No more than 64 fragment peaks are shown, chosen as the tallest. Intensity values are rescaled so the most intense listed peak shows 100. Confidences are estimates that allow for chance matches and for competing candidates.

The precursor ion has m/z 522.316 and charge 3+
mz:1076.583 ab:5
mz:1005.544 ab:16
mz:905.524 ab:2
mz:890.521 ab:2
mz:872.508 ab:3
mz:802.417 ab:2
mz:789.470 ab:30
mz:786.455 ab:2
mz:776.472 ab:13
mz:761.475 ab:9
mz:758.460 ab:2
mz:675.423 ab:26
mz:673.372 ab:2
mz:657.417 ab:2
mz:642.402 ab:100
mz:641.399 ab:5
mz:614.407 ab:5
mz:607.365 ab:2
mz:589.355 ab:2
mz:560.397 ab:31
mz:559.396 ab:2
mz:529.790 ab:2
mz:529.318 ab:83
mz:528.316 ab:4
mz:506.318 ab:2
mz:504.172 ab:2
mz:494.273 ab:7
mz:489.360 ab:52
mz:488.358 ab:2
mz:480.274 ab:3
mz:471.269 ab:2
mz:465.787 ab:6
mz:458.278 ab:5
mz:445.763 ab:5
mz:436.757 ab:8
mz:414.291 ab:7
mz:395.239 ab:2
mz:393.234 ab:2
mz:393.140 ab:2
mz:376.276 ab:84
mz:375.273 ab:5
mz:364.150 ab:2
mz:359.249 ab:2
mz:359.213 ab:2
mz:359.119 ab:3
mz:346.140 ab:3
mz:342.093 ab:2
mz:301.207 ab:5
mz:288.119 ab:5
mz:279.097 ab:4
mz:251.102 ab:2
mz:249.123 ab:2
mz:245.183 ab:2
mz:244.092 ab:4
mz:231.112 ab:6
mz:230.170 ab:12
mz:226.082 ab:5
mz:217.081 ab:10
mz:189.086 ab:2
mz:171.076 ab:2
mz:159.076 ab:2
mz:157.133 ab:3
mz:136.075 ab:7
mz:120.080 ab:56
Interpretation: (+229.16)-AIDLFTDAIK(+229.16)
Estimated confidence: high
Competing matches: nothing close
Modifications: a TMT 6/10/11-plex tag on the N-terminus and a TMT 6/10/11-plex tag on K10
Intensity explained: 84%
Residues the ladder does not order: none
Fragment matches:
imm F 120.080
int(TD-CO) 189.086
int(TD) 217.081
whole tag 230.170
int(FT-H2O) 231.112
y2(2+) 245.183
int(FT) 249.123
int(TDA) 288.119
b1 301.207
int(FTD-H2O) 346.140
y1-NH3 359.249
int(FTD) 364.150
y1 376.276
b2 414.291
y2 489.360
b3 529.318
y3 560.397
a4 614.407
b4 642.402
y4-H2O 657.417
y4 675.423
y5-H2O 758.460
a5 761.475
y5 776.472
b5 789.470
b6-H2O 872.508
b6 890.521
y6-H2O 905.524
b7 1005.544
b8 1076.583

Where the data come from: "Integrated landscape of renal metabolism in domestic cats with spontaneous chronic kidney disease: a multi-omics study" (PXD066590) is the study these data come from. organism=Felis catus. The sample: material: kidney medulla. Digest: trypsin. Recorded on Orbitrap Fusion Lumos.